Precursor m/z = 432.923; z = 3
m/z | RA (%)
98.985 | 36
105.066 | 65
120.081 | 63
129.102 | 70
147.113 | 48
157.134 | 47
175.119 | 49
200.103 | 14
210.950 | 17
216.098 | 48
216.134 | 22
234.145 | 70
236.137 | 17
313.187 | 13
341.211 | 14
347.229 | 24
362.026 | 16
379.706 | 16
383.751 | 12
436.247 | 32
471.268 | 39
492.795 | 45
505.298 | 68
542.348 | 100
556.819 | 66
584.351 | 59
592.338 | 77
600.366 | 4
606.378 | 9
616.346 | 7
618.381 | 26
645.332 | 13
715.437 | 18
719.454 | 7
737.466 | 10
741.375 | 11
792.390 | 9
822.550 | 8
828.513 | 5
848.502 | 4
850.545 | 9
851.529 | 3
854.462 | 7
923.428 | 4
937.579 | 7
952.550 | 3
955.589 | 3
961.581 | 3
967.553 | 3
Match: LAQLLSRPGWR
Certainty: near certain, 99%
Alternatives: n/a
Monoisotopic mass: 1295.7462 Da; Explained intensity: 28%; From protein: Vacuolar protein sorting-associated protein 33A (Vps33a, Q9D2N9); Protein positions: 501-511; Stretches of unproven order: S6-W10
Peak assignments: {"a2": 157.134, "y1": 175.119, "b3": 313.187, "y6²⁺": 379.706, "y7²⁺": 436.247, "y8²⁺": 492.795, "y9²⁺": 556.819, "y10²⁺": 592.338, "y6-NH3": 741.375, "y7-NH3": 854.462, "y8-NH3": 967.553}
Likely interfering peptide: SQVRLPLGTLSK, 3+, precursor 433.60. Ions: y1 147.113, b2 216.098, y2 234.145, y3 347.229, b4 471.268, y5 505.298, b5 584.351, y6 618.381, y7 715.437, y8 828.513

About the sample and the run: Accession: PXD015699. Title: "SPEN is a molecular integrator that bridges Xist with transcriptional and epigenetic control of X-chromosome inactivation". The sample is from Mus musculus. The sample: material: nuclear extract; extract: GFP-trap immunoprecipitate. Protein cleavage by trypsin. Spectra were recorded on Q Exactive HF-X using HCD fragmentation.